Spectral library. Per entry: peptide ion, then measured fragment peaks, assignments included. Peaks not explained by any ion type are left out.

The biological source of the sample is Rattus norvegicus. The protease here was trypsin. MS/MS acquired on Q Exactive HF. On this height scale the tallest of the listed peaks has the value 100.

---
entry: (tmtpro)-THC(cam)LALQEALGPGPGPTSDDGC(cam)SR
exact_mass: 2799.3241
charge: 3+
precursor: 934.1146
x: [155.081, 175.119, 212.103, 242.150, 258.108, 262.151, 309.155, 311.135, 329.145, 371.192, 406.262, 442.229, 479.202, 515.325, 543.320, 594.230, 620.327, 675.356, 703.351, 709.257, 788.440, 796.288, 816.435, 859.477, 887.471, 897.335, 972.561, 994.388, 1000.556, 1033.399, 1051.410, 1100.620, 1128.614, 1130.453, 1131.442, 1148.462, 1205.484, 1229.663, 1240.632, 1257.657, 1284.527, 1300.699, 1302.537, 1311.670, 1328.694, 1341.543, 1359.558, 1413.783, 1441.778, 1472.641, 1498.800, 1543.679, 1672.722]
ab: [7, 3, 3, 3, 5, 2, 3, 2, 8, 2, 4, 3, 26, 2, 12, 16, 2, 10, 34, 5, 11, 11, 42, 5, 100, 6, 9, 31, 50, 2, 20, 6, 43, 3, 2, 56, 29, 7, 6, 70, 5, 2, 71, 5, 48, 9, 58, 2, 8, 12, 9, 6, 3]
ann: ["internal GP", "y1", "internal GPG", "internal LQ", "internal QE", "y2", "internal GPGP", "internal QEA-H2O", "internal QEA", "internal LQE", "b1", "internal ALQE", "y4", "a2", "b2", "y5", "b8-H2O++", "a3", "b3", "y6", "a4", "y7", "b4", "a5", "b5", "y8", "a6", "y9", "b6", "y10-H2O", "y10", "a7", "b7", "y11-H2O", "y11-NH3", "y11", "y12", "a8", "b8-NH3", "b8", "y13-H2O", "a9", "y13", "b9-NH3", "b9", "y14-H2O", "y14", "a10", "b10", "y15", "b11", "y16", "y17"]
Assignment confidence: 99%